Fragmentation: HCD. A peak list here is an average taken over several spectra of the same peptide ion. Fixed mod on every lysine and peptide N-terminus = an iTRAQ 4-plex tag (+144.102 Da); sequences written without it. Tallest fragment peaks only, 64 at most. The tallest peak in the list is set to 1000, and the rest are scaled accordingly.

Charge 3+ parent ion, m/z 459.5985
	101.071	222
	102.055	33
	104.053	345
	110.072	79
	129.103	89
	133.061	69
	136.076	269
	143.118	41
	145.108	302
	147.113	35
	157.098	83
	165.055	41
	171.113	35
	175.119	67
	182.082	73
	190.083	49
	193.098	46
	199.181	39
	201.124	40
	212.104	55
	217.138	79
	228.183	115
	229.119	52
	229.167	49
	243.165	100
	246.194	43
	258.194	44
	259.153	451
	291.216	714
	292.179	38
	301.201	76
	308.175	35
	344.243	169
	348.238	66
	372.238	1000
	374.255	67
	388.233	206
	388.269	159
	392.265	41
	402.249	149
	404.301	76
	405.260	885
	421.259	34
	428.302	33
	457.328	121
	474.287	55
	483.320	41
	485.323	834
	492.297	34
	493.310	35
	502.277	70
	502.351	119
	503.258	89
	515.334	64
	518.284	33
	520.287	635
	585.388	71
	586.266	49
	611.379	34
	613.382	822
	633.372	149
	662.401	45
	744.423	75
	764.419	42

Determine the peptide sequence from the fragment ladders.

The precursor ion at m/z 459.5985 carries charge 3+, so its neutral mass is 1375.774 Da.

y ladder from the C-terminus, baseline water + proton = 19.018:
y1 291.216: +272.198 = K(+144.10)
y2 405.260: +114.044 = N
y3 520.287: +115.027 = D
y4 633.372: +113.085 = L/I
y5 764.419: +131.047 = M
The gap from the last y ion to the whole peptide (MH+) is 612.36, which corresponds to a stretch that the mass alone does not identify

b-ion ladder, read starting at the N-terminus, from a single proton (1.007):
b1 259.153: +258.146 = N with the terminal +144.10
b2 372.238: +113.085 = L/I
b3 485.323: +113.085 = L/I
b4 613.382: +128.059 = Q
b5 744.423: +131.041 = M

Peptide match NIIQMIDNK; calc. mass 1375.774 Da. The mass differences alone cannot distinguish L from I.

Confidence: 0.99
Ion assignments: 291.216 -> y1 | 405.260 -> y2 | 520.287 -> y3 | 633.372 -> y4 | 764.419 -> y5 | 259.153 -> b1 | 372.238 -> b2 | 485.323 -> b3 | 613.382 -> b4 | 744.423 -> b5 | 388.233 -> y2-NH3 | 502.277 -> y3-H2O | 503.258 -> y3-NH3 | 344.243 -> a2 | 457.328 -> a3 | 585.388 -> a4 | 201.124 -> internal ID-CO | 229.119 -> internal ID | 101.071 -> Imm-Q | 104.053 -> Imm-M | 145.108 -> cleaved tag